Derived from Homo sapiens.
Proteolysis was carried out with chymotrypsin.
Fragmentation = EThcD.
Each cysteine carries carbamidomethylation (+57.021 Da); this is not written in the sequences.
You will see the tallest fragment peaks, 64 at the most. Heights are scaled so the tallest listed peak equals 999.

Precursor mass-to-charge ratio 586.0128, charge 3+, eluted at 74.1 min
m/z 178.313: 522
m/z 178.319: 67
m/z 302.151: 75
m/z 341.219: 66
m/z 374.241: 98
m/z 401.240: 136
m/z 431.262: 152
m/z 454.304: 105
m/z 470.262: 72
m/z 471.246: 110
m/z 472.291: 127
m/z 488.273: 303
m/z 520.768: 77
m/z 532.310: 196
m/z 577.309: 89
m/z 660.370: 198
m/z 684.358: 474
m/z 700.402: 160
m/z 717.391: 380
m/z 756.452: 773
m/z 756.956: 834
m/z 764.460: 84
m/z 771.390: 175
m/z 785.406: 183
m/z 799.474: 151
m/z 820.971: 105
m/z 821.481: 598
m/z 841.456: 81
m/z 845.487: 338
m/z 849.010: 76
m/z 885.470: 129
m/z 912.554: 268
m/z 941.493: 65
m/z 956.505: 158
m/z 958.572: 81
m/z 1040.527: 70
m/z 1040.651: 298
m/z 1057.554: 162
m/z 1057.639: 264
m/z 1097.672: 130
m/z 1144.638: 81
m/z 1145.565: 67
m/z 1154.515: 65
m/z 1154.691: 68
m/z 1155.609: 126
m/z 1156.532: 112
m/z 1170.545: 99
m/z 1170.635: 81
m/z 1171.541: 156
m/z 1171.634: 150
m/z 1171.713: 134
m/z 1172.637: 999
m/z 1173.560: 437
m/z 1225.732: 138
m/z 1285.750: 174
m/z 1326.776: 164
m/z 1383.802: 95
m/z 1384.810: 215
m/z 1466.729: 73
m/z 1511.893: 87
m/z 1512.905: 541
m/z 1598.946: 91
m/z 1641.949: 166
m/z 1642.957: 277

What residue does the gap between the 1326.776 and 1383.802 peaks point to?
For a gap of 57.026, the match is glycine (G), with residue mass 57.021.

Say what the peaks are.
764.460 y14++
472.291 z4
700.402 z6
799.474 z7
912.554 z8
1040.651 z9
1097.672 z10
1225.732 z11
1326.776 z12
1383.802 z13
1511.893 z14
756.452 z14++
820.971 z15++
374.241 c3
431.262 c4
532.310 c5
660.370 c6
717.391 c7
845.487 c8
958.572 c9
1057.639 c10
1285.750 c12
1384.810 c13
1512.905 c14
756.956 c14++
1641.949 c15
821.481 c15++
1642.957 c15 isotope

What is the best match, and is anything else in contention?
VEKGTQGKIVDLVKEL - very high